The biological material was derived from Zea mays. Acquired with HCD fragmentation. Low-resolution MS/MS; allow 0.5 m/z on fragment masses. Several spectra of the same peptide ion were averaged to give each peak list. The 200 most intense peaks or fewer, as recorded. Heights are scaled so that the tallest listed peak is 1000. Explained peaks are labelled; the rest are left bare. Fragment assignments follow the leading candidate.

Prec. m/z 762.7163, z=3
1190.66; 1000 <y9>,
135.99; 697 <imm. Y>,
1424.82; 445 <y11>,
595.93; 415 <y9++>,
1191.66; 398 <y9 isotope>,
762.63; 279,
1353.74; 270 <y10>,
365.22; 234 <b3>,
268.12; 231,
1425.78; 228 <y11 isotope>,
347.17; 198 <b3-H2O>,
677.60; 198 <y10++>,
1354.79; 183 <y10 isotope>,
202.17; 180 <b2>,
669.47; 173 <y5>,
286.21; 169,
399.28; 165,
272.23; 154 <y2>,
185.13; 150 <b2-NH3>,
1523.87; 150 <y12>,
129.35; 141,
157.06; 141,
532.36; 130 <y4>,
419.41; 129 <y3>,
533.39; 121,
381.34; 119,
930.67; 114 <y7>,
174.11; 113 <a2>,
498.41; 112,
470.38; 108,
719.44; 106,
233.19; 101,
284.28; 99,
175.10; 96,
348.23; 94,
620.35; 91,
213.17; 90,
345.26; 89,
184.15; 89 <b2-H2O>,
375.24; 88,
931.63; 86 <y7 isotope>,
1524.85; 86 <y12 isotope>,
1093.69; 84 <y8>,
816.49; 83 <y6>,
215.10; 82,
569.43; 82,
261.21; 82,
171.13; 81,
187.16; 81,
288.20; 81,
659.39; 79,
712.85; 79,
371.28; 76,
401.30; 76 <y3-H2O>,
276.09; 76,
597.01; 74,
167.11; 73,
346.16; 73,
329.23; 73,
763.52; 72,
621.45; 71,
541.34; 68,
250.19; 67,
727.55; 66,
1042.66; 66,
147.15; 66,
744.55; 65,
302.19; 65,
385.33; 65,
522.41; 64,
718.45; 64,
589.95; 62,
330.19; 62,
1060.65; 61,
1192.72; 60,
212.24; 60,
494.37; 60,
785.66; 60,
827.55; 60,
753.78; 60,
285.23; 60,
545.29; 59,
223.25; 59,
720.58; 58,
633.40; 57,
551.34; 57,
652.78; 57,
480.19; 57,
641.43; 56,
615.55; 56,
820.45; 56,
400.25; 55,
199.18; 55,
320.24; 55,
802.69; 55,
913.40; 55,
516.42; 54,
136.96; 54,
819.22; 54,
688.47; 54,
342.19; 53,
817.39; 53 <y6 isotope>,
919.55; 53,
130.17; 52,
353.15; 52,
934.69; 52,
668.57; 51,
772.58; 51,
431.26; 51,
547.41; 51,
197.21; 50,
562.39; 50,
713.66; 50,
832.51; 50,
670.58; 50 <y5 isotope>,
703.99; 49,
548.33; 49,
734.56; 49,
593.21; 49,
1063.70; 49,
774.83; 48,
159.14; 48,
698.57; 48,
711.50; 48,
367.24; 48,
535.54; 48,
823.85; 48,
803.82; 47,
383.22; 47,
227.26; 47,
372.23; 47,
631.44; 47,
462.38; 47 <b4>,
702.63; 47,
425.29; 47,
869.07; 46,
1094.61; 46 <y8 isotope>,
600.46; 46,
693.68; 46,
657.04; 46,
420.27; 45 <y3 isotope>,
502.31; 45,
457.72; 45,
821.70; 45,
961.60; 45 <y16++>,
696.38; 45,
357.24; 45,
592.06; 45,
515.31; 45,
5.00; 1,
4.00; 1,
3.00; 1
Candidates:
1) NSYPSTLVAYPYNFHLFPR (confidence 99%)
Modifications: none
Chemical formula: C110H152N26O28
Calculated mass: 2285.1269 Da
Explained intensity: 44%
Bond coverage: 14 of 18